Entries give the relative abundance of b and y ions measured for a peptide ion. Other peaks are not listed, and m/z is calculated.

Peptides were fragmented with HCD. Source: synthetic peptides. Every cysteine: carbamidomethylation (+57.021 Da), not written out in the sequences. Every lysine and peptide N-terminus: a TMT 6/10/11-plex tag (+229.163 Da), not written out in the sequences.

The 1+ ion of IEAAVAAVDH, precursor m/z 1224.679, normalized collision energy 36
156.077  12 = y1
271.104  14 = y2
343.254  23 = b1
370.172  5 = y3
441.209  5 = y4
472.297  44 = b2
512.246  5 = y5
543.334  58 = b3
611.315  2 = y6
614.371  100 = b4
682.352  1 = y7
713.440  62 = b5
753.389  1 = y8
784.477  57 = b6
855.514  32 = b7
954.582  6 = b8
1069.609  10 = b9

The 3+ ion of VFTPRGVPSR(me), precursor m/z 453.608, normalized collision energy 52
187.113  1 = y3²⁺
189.135  74 = y1
276.167  8 = y2
329.239  100 = b1
373.219  32 = y3
391.735  1 = y7²⁺
415.758  6 = b5²⁺
444.269  4 = b6²⁺
472.288  5 = y4
476.307  42 = b2
529.309  22 = y5
577.355  16 = b3

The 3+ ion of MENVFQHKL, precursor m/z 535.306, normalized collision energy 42
313.713  12 = y3²⁺
361.211  17 = b1
489.360  52 = y2
490.253  35 = b2
604.296  100 = b3
626.419  24 = y3
703.365  41 = b4
754.477  5 = y4
850.433  12 = b5
901.546  2 = y5
978.492  5 = b6

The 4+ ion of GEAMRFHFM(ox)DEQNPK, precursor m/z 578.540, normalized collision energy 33
237.168  39 = y2²⁺
294.189  2 = y3²⁺
376.276  28 = y1
387.710  2 = b5²⁺
402.541  3 = b8³⁺
416.234  2 = b2
451.553  5 = b9³⁺
461.244  1 = b6²⁺
473.328  100 = y2
489.895  30 = b10³⁺
529.774  19 = b7²⁺
532.909  16 = b11³⁺
575.596  9 = b12³⁺
587.371  12 = y3
603.308  8 = b8²⁺
613.610  3 = b13³⁺
676.826  7 = b9²⁺
715.430  2 = y4
734.339  15 = b10²⁺
798.860  16 = b11²⁺
862.890  8 = b12²⁺
919.911  4 = b13²⁺

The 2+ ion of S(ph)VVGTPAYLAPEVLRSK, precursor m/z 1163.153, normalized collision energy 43
376.276  49 = y1
397.169  100 = b1
463.308  68 = y2
496.237  5 = b2
564.851  7 = y8²⁺
595.305  16 = b3
619.409  18 = y3
652.327  9 = b4
702.924  6 = y10²⁺
732.493  13 = y4
786.969  20 = y12²⁺
831.561  53 = y5
1057.657  75 = y7
1128.694  38 = y8
1241.778  26 = y9
1404.841  11 = y10
1572.931  59 = y12
1731.000  9 = y14
1830.069  4 = y15

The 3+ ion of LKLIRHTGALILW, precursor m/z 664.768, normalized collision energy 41
205.097  37 = y1
318.181  12 = y2
343.254  6 = b1
407.302  2 = b3²⁺
463.844  3 = b4²⁺
541.894  8 = b5²⁺
610.424  3 = b6²⁺
660.948  2 = b7²⁺
689.458  25 = b8²⁺
700.512  2 = b2
724.977  100 = b9²⁺
781.519  55 = b10²⁺
813.596  2 = b3
838.061  10 = b11²⁺
926.680  2 = b4
1377.909  2 = b8

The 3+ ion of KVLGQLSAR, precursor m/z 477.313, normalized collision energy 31
175.119  99 = y1
246.156  4 = y2
294.218  49 = b1²⁺
333.188  7 = y3
343.752  53 = b2²⁺
400.294  67 = b3²⁺
428.805  21 = b4²⁺
446.272  9 = y4
492.834  89 = b5²⁺
549.376  70 = b6²⁺
574.331  9 = y5
592.892  100 = b7²⁺
628.411  46 = b8²⁺
631.352  54 = y6
744.436  47 = y7
843.505  26 = y8

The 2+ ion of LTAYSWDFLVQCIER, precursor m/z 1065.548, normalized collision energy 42
175.119  81 = y1
304.162  12 = y2
343.254  100 = b1
417.246  11 = y3
444.302  87 = b2
515.339  69 = b3
577.276  13 = y4
678.402  41 = b4
705.335  12 = y5
765.434  29 = b5
804.403  8 = y6
917.487  8 = y7
951.514  4 = b6
1064.556  50 = y8
1066.541  49 = b7
1179.583  7 = y9
1213.609  14 = b8
1326.693  4 = b9
1365.662  5 = y10
1425.762  1 = b10
1452.694  6 = y11
1615.757  3 = y12
1686.794  2 = y13

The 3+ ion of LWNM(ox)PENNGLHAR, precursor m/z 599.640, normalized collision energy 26
175.119  11 = y1
192.111  8 = y3²⁺
246.156  15 = y2
277.164  8 = y5²⁺
334.185  8 = y6²⁺
343.254  8 = b1
383.215  21 = y3
391.207  13 = y7²⁺
496.299  5 = y4
504.254  90 = y9²⁺
529.334  13 = b2
553.320  30 = y5
577.772  7 = y10²⁺
643.377  100 = b3
667.363  33 = y6
776.382  8 = b11²⁺
781.406  74 = y7
790.412  98 = b4
811.901  5 = b12²⁺
910.449  15 = y8
1007.502  90 = y9
1016.507  7 = b6
1130.550  3 = b7
1414.699  3 = b10

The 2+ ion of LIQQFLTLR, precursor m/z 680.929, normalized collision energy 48
175.119  95 = y1
288.203  18 = y2
343.254  100 = b1
389.251  8 = y3
456.338  72 = b2
502.335  7 = y4
584.397  63 = b3
649.403  8 = y5
712.456  56 = b4
777.462  6 = y6
859.524  17 = b5
905.520  8 = y7
972.608  4 = b6
1018.604  10 = y8